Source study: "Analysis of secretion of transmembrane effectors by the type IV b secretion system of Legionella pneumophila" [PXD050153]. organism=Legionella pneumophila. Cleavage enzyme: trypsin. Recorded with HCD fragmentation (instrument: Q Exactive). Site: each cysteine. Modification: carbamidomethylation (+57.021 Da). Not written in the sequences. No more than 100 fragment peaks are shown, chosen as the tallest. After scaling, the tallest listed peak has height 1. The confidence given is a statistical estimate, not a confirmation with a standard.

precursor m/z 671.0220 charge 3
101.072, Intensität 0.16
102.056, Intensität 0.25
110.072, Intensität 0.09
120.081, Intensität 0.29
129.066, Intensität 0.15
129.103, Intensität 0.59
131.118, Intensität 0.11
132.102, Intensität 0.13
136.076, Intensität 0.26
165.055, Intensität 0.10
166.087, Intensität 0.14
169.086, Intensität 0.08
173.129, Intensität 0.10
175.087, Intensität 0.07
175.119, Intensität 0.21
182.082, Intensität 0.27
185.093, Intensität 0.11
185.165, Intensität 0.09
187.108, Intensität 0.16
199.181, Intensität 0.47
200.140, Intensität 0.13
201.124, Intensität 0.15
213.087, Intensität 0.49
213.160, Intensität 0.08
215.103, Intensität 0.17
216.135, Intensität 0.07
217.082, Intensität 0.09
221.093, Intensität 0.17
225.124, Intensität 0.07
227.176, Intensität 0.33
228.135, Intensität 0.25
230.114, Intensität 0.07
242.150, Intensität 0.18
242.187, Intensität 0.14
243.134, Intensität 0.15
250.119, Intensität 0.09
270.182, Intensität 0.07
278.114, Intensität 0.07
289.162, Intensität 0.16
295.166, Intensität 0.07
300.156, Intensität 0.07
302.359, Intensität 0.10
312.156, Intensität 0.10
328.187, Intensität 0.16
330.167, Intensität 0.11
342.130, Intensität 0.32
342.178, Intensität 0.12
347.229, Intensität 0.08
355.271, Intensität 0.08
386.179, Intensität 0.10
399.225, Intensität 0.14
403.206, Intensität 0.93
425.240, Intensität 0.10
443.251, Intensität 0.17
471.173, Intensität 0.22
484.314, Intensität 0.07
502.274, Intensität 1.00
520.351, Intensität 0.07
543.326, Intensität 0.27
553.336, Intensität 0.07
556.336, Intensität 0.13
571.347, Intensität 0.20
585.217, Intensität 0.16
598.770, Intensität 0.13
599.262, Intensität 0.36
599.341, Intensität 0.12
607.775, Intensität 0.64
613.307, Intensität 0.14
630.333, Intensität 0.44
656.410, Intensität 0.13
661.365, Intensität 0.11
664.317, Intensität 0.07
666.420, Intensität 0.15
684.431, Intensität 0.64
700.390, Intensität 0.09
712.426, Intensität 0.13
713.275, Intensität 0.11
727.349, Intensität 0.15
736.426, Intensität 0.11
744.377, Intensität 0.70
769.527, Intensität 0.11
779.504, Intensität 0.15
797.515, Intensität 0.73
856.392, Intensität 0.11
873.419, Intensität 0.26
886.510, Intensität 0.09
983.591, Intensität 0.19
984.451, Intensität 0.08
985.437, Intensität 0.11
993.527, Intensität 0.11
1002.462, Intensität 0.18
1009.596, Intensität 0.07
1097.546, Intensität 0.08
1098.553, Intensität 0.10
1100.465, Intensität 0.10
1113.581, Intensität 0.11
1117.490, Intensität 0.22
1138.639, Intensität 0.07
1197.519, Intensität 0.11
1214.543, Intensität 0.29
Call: IKLESLLPDEENQVNNR (secure)
Formula: C85H143N25O31; Calculated monoisotopic mass: 2010.0382 Da; Error: +3.0 ppm; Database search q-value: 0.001; Protein: ABC transporter substrate-binding protein (JBJ86_14380, A0AAN5T1Y5); Residues: 161-177; Species: Legionella pneumophila; Observed mass: 2010.044 Da
Ion assignments: y4 = 502.274, y3 = 403.206, b7 = 797.515, y6 = 744.377, b6 = 684.431, y10^2+ = 607.775, internal PD = 213.087, internal LL-CO = 199.181, y5 = 630.333, y10-NH3^2+ = 599.262, internal LL = 227.176, internal PDE = 342.130, y10 = 1214.543, y7 = 873.419, internal QV = 228.135, Imm-E = 102.056, internal PDEE = 471.173, y9 = 1117.490, y1 = 175.119, b5 = 571.347, y8 = 1002.462, internal LESL = 443.251, internal PDEEN = 585.217, Imm-Q = 101.072, y2 = 289.162, internal SL = 201.124, internal LE = 243.134, y6-NH3 = 727.349, b7-H2O = 779.504, b6-H2O = 666.420, b2 = 242.187, y5-NH3 = 613.307, y10-H2O^2+ = 598.770, internal QV-CO = 200.140, internal NQV = 342.178, y10-NH3 = 1197.519, internal PDEENQ = 713.275, internal PD-CO = 185.093, y7-NH3 = 856.392, internal LES = 330.167, y8-NH3 = 985.437, internal LES-H2O = 312.156, internal SL-CO = 173.129, y9-NH3 = 1100.465, y3-NH3 = 386.179, internal ES = 217.082, b3 = 355.271, y8-H2O = 984.451, y11^2+ = 664.317, internal LE-H2O = 225.124, b4 = 484.314, b9 = 1009.596, b5-H2O = 553.336, b10 = 1138.639